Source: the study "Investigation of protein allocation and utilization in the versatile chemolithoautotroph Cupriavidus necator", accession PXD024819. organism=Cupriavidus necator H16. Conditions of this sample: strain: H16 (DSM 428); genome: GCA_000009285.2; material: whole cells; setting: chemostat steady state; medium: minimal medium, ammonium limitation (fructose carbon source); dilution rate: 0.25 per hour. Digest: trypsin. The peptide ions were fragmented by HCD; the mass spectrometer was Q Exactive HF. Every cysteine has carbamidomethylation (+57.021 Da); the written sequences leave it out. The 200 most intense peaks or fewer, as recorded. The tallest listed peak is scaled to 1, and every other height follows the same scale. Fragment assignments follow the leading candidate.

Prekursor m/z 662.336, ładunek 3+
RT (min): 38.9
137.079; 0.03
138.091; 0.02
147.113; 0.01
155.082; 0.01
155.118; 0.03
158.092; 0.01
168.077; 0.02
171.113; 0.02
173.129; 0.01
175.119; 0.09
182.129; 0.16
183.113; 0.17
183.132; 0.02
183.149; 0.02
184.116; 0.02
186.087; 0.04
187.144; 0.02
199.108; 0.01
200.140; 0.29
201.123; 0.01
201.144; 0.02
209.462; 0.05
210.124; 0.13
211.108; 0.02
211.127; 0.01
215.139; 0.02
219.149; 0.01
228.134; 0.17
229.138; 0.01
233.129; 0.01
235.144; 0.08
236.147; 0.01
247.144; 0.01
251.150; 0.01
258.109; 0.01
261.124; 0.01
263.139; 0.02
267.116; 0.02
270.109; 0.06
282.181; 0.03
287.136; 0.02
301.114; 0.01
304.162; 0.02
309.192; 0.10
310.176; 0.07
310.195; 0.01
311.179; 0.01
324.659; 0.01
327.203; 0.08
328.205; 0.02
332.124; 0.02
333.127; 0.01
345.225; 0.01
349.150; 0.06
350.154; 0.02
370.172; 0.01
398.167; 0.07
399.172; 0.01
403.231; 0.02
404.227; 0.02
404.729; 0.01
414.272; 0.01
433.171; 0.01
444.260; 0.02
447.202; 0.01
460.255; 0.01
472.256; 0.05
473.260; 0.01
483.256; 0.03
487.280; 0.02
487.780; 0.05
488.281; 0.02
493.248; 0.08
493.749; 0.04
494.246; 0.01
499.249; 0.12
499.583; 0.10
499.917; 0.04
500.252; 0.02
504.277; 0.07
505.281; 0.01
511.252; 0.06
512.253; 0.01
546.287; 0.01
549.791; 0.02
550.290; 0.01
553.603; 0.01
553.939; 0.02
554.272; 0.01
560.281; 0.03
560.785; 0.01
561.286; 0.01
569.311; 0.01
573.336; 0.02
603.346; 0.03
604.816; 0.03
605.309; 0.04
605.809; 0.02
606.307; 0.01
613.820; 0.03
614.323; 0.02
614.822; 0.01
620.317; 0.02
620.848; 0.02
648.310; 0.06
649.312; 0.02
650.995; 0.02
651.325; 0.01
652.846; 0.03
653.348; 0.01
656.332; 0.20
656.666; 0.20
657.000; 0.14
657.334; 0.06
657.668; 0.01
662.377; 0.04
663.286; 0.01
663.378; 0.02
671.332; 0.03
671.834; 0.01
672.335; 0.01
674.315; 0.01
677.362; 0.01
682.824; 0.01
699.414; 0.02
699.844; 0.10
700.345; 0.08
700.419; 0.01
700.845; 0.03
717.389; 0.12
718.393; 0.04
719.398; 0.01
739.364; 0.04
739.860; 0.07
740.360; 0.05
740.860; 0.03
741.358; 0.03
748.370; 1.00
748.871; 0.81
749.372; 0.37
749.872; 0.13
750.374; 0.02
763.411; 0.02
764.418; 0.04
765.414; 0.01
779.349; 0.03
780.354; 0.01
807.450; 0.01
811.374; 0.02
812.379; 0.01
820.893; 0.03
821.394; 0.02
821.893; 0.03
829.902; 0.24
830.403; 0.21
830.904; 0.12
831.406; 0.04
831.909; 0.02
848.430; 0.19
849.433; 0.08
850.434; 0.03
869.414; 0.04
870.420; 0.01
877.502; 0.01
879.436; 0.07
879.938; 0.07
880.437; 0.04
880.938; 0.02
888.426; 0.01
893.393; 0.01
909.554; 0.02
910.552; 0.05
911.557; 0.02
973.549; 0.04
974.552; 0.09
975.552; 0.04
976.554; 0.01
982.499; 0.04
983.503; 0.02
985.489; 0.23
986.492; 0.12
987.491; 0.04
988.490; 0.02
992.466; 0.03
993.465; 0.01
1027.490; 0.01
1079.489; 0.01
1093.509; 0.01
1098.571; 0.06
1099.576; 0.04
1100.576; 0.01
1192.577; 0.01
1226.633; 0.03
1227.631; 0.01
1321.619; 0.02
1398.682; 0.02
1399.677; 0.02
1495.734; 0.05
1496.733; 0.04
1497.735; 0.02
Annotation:
mz,ion
175.119,y1 +R
304.162,y2 +E
403.231,y3 +V
504.277,y4 +T
603.346,y5 +V
717.389,y6 +N
848.430,y7 +M
985.489,y8 +H
493.248,y8++
1098.571,y9 +L
549.791,y9++
1226.633,y10 +Q
613.820,y10++
671.332,y11++ +D
1398.682,y12 +G
699.844,y12++
1495.734,y13 +P
748.370,y13++
829.902,y14++ +Y
553.603,y14+++
879.436,y15++ +V
228.134,b2 +QV
327.203,b3 +V
158.092,y1-NH3
287.136,y2-NH3
604.816,y10-H2O++
605.309,y10-NH3++
739.364,y13-H2O++
739.860,y13-NH3++
820.893,y14-H2O++
210.124,b2-H2O
211.108,b2-NH3
309.192,b3-H2O
310.176,b3-NH3
472.256,b4-H2O
569.311,b5-H2O
869.414,b8-H2O
982.499,b9-H2O
560.281,b10-H2O++
682.824,b12-H2O++
200.140,a2
656.332,p-H2O+++
155.082,PG internal
173.129,VT-CO internal
183.113,VT-H2O internal
201.123,VT internal
233.129,YP-CO internal
235.144,VY-CO internal
251.150,LH internal
261.124,YP internal
263.139,VY internal
270.109,PGD internal
301.114,GDQ internal
398.167,PGDQ internal
433.171,YPGD internal
511.252,PGDQL internal
648.310,PGDQLH internal
184.116,VT-H2O internal isotope
201.144,a2 isotope
211.127,b2-H2O isotope
229.138,b2 isotope
236.147,VY-CO internal isotope
310.195,b3-H2O isotope
311.179,b3-NH3 isotope
328.205,b3 isotope
399.172,PGDQ internal isotope
473.260,b4-H2O isotope
493.749,y8++ isotope
494.246,y8++ 2nd isotope
505.281,y4 isotope
512.253,PGDQL internal isotope
550.290,y9++ isotope
553.939,y14+++ isotope
554.272,y14+++ 2nd isotope
560.785,b10-H2O++ isotope
561.286,b10-H2O++ 2nd isotope
605.809,y10-NH3++ isotope
606.307,y10-NH3++ 2nd isotope
614.323,y10++ isotope
614.822,y10++ 2nd isotope
649.312,PGDQLH internal isotope
656.666,p-H2O+++ isotope
657.000,p-H2O+++ 2nd isotope
657.334,p-H2O+++ 3rd isotope
671.834,y11++ isotope
672.335,y11++ 2nd isotope
700.345,y12++ isotope
700.845,y12++ 2nd isotope
718.393,y6 isotope
719.398,y6 2nd isotope
740.360,y13-NH3++ isotope
740.860,y13-NH3++ 2nd isotope
741.358,y13-NH3++ 3rd isotope
748.871,y13++ isotope
749.372,y13++ 2nd isotope
749.872,y13++ 3rd isotope
821.394,y14-H2O++ isotope
821.893,y14-H2O++ 2nd isotope
830.403,y14++ isotope
830.904,y14++ 2nd isotope
831.406,y14++ 3rd isotope
849.433,y7 isotope
850.434,y7 2nd isotope
870.420,b8-H2O isotope
879.938,y15++ isotope
880.437,y15++ 2nd isotope
880.938,y15++ 3rd isotope
983.503,b9-H2O isotope
986.492,y8 isotope
987.491,y8 2nd isotope
988.490,y8 3rd isotope
1099.576,y9 isotope
1100.576,y9 2nd isotope
1227.631,y10 isotope
1399.677,y12 isotope
1496.733,y13 isotope
1497.735,y13 2nd isotope
Assignment: QVVYPGDQLHMNVTVER
Confidence in the match: high
Mods: none
Formula: C86H137N25O27S
Calculated monoisotopic mass: 1983.9836 Da
Share of listed intensity explained: 80%
Bonds covered: 15 of 16
Neutral mass: 1983.986 Da
Order not shown by the fragments: Q1-V2